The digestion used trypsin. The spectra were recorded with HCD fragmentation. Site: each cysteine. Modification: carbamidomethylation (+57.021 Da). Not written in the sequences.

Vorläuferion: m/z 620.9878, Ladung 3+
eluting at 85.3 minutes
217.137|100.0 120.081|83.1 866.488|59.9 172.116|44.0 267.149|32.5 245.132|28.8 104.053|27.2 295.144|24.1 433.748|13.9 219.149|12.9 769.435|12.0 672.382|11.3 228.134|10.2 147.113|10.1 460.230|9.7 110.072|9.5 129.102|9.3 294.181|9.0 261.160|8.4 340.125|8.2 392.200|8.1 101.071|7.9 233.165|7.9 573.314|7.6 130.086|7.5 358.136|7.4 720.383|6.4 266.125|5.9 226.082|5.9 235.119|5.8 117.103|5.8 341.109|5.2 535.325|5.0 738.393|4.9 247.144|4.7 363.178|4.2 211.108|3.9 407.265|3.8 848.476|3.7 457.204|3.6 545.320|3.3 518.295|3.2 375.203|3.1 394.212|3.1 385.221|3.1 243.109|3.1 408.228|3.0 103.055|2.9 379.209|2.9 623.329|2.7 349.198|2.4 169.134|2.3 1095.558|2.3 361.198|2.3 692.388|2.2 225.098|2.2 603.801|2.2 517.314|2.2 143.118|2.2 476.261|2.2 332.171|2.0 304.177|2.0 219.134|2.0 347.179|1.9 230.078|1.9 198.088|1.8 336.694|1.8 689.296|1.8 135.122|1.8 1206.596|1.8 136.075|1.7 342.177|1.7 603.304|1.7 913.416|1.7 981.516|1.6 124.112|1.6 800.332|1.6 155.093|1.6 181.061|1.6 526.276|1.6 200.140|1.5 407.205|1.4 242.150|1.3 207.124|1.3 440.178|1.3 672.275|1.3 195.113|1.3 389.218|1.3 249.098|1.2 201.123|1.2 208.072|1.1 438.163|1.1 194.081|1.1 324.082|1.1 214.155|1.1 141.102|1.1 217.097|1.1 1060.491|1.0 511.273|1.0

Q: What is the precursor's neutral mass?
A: By the relation M = (m/z − 1.00728) × 3, M is 1859.942 Da.

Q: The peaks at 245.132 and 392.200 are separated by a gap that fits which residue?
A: The gap comes to 147.068. The residue that fits is phenylalanine (F), residue mass 147.068.

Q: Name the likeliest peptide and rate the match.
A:
  MLFFVQNDPPHQLFK: 99%

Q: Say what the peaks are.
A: 101.07: imm. Q, 104.05: imm. M, 110.07: imm. H, 120.08: imm. F, 129.10: y(1)-18, 130.09: y(1)-17, 147.11: y(1), 195.11: internal-PP, 200.14: internal-VQ-28, 207.12: internal-PH-28, 214.16: internal-QL-28, 217.14: a(2), 219.15: internal-FV-28, 228.13: internal-VQ, 230.08: internal-ND, 233.17: internal-LF-28, 235.12: internal-PH, 242.15: internal-QL, 243.11: internal-QN, 245.13: b(2), 247.14: internal-FV, 261.16: internal-LF, 266.13: internal-HQ, 267.15: internal-FF-28, 294.18: y(2), 295.14: internal-FF, 332.17: internal-PPH, 336.69: y(5)(2+), 342.18: internal-VQN, 358.14: internal-QND, 363.18: internal-PHQ, 375.20: internal-FVQ, 379.21: internal-HQL, 385.22: y(6)(2+), 389.22: internal-QLF, 392.20: b(3), 394.21: internal-FFV, 407.27: y(3), 408.23: internal-LFF, 433.75: y(7)(2+), 457.20: internal-VQND, 460.23: internal-PPHQ, 476.26: internal-PHQL, 517.31: y(4)-18, 518.30: y(4)-17, 526.28: internal-HQLF, 535.33: y(4), 573.31: internal-PPHQL, 603.30: y(10)-18(2+), 603.80: y(10)-17(2+), 623.33: internal-PHQLF, 672.38: y(5), 720.38: internal-PPHQLF, 769.44: y(6), 866.49: y(7), 981.52: y(8), 1095.56: y(9), 1206.60: y(10)-17

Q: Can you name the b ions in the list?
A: b2 and b3.

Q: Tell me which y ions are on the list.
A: y1, y2, y3, y4, y5, y6, y7, y8 and y9.

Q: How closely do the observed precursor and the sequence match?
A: Error +1.2 ppm vs. calculated m/z 620.9870.

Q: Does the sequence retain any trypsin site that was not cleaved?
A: No missed sites.